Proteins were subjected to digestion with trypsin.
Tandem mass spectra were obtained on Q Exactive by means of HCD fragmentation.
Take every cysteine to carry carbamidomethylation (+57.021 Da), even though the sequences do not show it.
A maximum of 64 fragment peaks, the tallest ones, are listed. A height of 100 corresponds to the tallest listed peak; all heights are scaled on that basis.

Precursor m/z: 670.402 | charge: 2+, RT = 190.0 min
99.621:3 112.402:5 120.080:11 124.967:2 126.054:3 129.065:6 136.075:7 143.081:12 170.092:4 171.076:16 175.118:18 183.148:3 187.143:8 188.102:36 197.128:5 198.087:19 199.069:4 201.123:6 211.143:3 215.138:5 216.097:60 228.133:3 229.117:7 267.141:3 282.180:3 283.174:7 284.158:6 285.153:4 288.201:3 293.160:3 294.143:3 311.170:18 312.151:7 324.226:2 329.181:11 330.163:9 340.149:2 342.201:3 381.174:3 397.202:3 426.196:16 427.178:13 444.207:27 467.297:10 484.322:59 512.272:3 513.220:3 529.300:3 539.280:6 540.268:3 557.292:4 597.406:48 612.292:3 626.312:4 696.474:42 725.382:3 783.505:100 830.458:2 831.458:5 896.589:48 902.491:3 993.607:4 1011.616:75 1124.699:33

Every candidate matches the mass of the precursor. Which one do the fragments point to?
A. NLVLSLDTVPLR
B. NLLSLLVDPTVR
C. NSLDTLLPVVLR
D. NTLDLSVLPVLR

D, namely NTLDLSVLPVLR. The b and y ions that match come to 4 for A, 2 for B, 3 for C and 13 for D.

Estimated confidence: 99%
Ions assigned: 175.12 [y1]; 288.20 [y2]; 484.32 [y4]; 597.41 [y5]; 696.47 [y6]; 783.51 [y7]; 896.59 [y8]; 1011.62 [y9]; 1124.70 [y10]; 216.10 [b2]; 329.18 [b3]; 444.21 [b4]; 557.29 [b5]; 467.30 [y4-NH3]; 993.61 [y9-H2O]; 198.09 [b2-H2O]; 199.07 [b2-NH3]; 311.17 [b3-H2O]; 312.15 [b3-NH3]; 426.20 [b4-H2O]; 427.18 [b4-NH3]; 539.28 [b5-H2O]; 540.27 [b5-NH3]; 626.31 [b6-H2O]; 725.38 [b7-H2O]; 188.10 [a2]; 529.30 [a5]; 183.15 [internal LP-CO]; 187.14 [internal TL-CO]; 197.13 [internal PV]; 201.12 [internal LS]; 211.14 [internal LP]; 215.14 [internal TL]; 229.12 [internal LD]; 330.16 [internal TLD]; 342.20 [internal LDL]